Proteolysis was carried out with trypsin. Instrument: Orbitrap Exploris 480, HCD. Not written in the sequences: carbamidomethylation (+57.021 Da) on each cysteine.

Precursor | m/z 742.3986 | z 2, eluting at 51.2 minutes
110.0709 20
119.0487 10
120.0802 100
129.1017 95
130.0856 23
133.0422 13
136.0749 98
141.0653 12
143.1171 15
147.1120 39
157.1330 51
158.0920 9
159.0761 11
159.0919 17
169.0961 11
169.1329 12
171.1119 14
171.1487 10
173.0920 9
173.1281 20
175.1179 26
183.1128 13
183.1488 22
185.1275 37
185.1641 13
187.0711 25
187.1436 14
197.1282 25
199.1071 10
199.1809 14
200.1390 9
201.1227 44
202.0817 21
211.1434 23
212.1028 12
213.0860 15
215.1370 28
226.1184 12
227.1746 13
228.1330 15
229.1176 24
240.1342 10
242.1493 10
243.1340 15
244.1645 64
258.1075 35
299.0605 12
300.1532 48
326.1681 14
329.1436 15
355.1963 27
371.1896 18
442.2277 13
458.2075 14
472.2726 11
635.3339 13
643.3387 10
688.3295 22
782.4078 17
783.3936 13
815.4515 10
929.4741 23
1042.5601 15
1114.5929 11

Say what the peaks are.
- y1 +K, 147.1120
- y2 +P, 244.1645
- y4 +VE, 472.2726
- y5 +Y, 635.3339
- y6 +F, 782.4078
- y7 +F, 929.4741
- y8 +L, 1042.5601
- b2 +LA, 185.1275
- b3 +D, 300.1532
- b4 +A, 371.1896
- b5 +A, 442.2277
- y1-H2O, 129.1017
- y1-NH3, 130.0856
- y3-H2O, 355.1963
- a2, 157.1330
- int. AD-CO, 159.0761
- int. AD, 187.0711
- int. VE-CO, 201.1227
- int. VE, 229.1176
- int. ADA, 258.1075
- int. VEP, 326.1681
- int. ADAA, 329.1436
- int. FFY, 458.2075
- imm(F), 120.0802
- imm(Y), 136.0749

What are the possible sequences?
1. LADAALFFYVEPK (confidence 99%)